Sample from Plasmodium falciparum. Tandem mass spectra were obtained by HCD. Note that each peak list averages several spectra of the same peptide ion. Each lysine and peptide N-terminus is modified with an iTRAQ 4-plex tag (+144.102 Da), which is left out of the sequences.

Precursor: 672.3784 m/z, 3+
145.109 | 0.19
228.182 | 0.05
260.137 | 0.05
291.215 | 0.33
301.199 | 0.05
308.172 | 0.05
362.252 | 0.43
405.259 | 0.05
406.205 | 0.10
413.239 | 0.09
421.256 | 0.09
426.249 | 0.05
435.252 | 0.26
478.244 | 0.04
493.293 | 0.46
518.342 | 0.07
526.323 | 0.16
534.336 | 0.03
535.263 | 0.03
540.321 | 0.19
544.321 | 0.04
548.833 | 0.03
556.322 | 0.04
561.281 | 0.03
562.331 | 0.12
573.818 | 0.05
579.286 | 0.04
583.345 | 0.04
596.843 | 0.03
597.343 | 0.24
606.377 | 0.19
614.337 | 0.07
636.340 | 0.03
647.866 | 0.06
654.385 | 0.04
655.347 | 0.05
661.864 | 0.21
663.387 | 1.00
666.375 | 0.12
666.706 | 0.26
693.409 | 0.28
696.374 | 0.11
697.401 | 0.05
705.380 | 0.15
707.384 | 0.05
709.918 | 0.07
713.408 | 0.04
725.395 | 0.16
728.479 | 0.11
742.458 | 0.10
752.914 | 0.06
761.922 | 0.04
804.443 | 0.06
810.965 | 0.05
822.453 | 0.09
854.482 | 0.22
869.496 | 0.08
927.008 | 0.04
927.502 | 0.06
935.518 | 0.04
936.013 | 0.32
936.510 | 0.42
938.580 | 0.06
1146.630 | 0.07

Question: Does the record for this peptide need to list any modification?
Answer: No modifications to list.

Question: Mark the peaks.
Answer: 145.109 (intact tag); 291.215 (y1); 308.172 (b1); 362.252 (y2); 426.249 (b5-H2O++); 435.252 (b5++); 478.244 (b3-H2O); 493.293 (y3); 540.321 (b7++); 562.331 (STTK internal); 573.818 (y9++); 579.286 (b4-H2O); 597.343 (b8++); 606.377 (y4); 661.864 (b9++); 666.375 (precursor-H2O+++); 666.706 (precursor-NH3+++); 693.409 (y5); 696.374 (b10-H2O++); 705.380 (b10++); 709.918 (y10++); 752.914 (b11-H2O++); 761.922 (b11++); 804.443 (y6-H2O); 810.965 (y12++); 822.453 (y6); 854.482 (y13++); 869.496 (b5); 1146.630 (y9)

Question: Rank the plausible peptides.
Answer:
- YSTTKPLNESLMAK, probability 99%

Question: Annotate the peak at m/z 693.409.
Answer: The ion at m/z 693.409 is y5, corresponding to the last 5 residues (SLMAK), charge 1+.

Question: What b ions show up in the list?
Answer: b1, b5, b7, b8, b9, b10 and b11.

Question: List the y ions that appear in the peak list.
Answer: y1, y2, y3, y4, y5, y6, y9, y10, y12 and y13.